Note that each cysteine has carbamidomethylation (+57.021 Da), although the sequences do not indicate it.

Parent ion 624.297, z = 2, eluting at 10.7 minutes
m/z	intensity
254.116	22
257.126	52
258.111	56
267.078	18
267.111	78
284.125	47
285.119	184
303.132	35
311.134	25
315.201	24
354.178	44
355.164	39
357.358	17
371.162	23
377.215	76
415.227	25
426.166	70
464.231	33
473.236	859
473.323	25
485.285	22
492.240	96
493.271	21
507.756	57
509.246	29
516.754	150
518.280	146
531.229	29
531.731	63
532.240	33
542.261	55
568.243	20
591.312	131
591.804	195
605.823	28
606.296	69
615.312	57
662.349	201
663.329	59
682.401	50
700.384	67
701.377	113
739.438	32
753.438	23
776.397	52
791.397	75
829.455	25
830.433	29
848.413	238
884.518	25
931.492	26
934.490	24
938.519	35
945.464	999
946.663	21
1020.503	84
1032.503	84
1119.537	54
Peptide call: GASSPGEAVDTTR (very high)
Modified residues: none
Theoretical neutral mass: 1246.5790 Da
Matched intensity: 65%
Organism: Myxococcus xanthus
Neutral mass: 1246.579 Da
Peak identities: int. GEA (258.111); int. PGE (284.125); b_4-H2O (285.119); b_4 (303.132); int. PGEA (355.164); y_3 (377.215); y_9-H2O 2+ (464.231); y_9 2+ (473.236); y_4 (492.240); y_10-H2O 2+ (507.756); y_10 2+ (516.754); b_7-H2O (568.243); y_5 (591.312); y_6 (662.349); y_7 (791.397); y_8 (848.413); y_9 (945.464); y_10 (1032.503); y_11 (1119.537)

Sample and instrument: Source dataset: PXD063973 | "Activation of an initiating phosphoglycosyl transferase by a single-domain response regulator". The biological material was derived from Myxococcus xanthus DK 1622. Sample conditions: strain: DK1622 background; material: cells. Proteins were cut into peptides with trypsin. Fragmentation: HCD; instrument: Orbitrap Exploris 480.